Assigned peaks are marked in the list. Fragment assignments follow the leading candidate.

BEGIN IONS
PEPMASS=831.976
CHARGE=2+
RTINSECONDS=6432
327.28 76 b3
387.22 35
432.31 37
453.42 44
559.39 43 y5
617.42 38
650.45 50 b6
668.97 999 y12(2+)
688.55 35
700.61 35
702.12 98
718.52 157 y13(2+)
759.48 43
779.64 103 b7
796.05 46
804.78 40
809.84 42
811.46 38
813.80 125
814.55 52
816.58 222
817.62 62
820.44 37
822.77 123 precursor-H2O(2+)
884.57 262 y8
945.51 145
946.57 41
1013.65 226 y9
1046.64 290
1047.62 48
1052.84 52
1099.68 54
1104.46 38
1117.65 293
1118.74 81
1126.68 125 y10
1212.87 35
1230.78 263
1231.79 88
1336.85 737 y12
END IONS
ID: [+57.0215]-GLVPIIEPEVNINAK
Reliability: uncertain, 40%
Competing matches: something unlisted (uncertain, 60%)

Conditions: Biological source: Staphylococcus aureus subsp. aureus str. Newman. Experimental condition: strain: Newman; material: cells; medium: chemically defined medium without methionine; treatment: methionine addition after methionine deprivation; dose: 10 mM methionine; time: 60 min after methionine addition; method: Orbitrap Elite, label-free. Enzyme: trypsin. Fragmented using CID. Fragment masses are of low resolution, good to about 0.5 m/z.